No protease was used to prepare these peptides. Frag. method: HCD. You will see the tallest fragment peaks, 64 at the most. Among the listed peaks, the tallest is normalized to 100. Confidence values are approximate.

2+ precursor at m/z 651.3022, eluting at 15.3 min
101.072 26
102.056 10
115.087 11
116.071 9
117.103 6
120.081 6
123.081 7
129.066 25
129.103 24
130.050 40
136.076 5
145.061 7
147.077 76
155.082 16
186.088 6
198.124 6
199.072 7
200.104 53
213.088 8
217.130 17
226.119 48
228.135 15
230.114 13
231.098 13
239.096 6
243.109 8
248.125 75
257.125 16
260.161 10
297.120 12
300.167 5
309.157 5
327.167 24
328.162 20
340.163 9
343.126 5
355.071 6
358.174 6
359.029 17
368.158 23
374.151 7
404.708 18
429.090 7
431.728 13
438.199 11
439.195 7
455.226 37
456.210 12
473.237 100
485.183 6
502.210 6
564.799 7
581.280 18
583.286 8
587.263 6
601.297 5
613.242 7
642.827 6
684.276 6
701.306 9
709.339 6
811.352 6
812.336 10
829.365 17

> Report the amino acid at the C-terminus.
The residue is glutamine (Q).

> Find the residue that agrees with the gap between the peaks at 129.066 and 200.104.
Gap: 71.038 | Match: alanine (A) | Residue mass: 71.037

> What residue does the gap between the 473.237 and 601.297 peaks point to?
For a gap of 128.060, the match is glutamine (Q), with residue mass 128.059.

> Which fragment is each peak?
147.077: y1 | 248.125: y2 | 473.237: y4 | 601.297: y5 | 129.066: b2 | 200.104: b3 | 328.162: b4 | 587.263: b7 | 701.306: b8 | 829.365: b9 | 130.050: y1-NH3 | 230.114: y2-H2O | 231.098: y2-NH3 | 358.174: y3-H2O | 455.226: y4-H2O | 456.210: y4-NH3 | 583.286: y5-H2O | 368.158: b5-NH3 | 439.195: b6-NH3 | 684.276: b8-NH3 | 811.352: b9-H2O | 812.336: b9-NH3 | 101.072: a2 | 300.167: a4 | 186.088: internal QG | 198.124: internal QP-CO | 226.119: internal QP | 243.109: internal NQ | 257.125: internal AQG | 309.157: internal PQT-H2O | 327.167: internal PQT | 340.163: internal NQP | 374.151: internal MNQ

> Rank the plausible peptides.
GAAQGAMNQPQTQ [99%]

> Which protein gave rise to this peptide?
Secretory carrier-associated membrane protein 5 (Scamp5, Q9JKD3), residues 210 to 222.

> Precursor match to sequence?
Expected m/z 651.2988; deviation +5.3 ppm.

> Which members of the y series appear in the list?
y1, y2, y4 and y5.

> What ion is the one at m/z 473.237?
That's y4 at m/z 473.237, in other words the last 4 residues (PQTQ), charge 1+.